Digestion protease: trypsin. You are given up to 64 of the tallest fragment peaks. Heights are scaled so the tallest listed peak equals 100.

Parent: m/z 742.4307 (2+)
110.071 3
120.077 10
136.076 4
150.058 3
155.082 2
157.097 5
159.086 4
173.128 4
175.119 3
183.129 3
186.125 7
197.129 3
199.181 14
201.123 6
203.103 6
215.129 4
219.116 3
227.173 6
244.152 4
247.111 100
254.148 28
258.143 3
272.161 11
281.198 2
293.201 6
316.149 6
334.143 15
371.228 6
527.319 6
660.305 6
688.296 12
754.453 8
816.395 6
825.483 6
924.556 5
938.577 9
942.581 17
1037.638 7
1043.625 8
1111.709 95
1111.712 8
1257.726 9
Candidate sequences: {"IISGLGVGGIAVLSPM": "confident"}
Modified residues: none
Formula: C67H118N16O19S
Precursor mass error: -0.8 ppm
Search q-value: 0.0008
Termini: one end was not made by the enzyme
Marked peaks: 150.058 y1, 247.111 y2, 334.143 y3, 227.173 b2, 371.228 b4, 754.453 b9, 938.577 b11, 1037.638 b12, 199.181 a2, 258.143 int(ISG)